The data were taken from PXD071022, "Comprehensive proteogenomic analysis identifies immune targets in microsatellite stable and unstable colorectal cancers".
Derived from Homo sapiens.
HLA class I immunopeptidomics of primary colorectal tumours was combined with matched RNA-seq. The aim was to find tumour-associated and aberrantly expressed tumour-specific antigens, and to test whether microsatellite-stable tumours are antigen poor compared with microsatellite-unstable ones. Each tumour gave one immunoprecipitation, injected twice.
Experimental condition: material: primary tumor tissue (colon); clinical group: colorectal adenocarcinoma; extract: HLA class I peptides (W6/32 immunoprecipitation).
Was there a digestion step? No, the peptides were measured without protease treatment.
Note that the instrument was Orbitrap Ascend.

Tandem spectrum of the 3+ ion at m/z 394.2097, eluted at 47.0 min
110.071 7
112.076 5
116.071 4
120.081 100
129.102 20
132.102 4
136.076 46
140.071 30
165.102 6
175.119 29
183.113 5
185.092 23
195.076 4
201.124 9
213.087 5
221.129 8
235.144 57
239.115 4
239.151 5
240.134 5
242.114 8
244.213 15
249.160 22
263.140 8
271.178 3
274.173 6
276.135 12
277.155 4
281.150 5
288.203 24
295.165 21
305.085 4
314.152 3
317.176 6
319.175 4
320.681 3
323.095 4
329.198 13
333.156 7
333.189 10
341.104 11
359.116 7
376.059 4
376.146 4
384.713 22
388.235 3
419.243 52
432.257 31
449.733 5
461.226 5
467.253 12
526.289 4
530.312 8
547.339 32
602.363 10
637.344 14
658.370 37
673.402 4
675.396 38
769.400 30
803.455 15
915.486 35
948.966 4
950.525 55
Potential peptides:
1. ETFQQKMLR (99%)
Formula: C51H85N15O15S
Precursor mass error: +0.2 ppm
Explained intensity: 43%
Backbone bonds with an ion: 8 of 8
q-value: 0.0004
Species: Homo sapiens
Precursor neutral mass: 1179.607 Da
Residues the ladder does not order: none
What each peak is: immonium F 120.081; y1 175.119; b2-H2O 213.087; y2-NH3 271.178; y4^2 274.173; internal FQ 276.135; y2 288.203; y3 419.243; y7-NH3^2 467.253; y8^2 526.289; y4-NH3 530.312; y4 547.339; y5-NH3 658.370; y5 675.396; y6 803.455; y7 950.525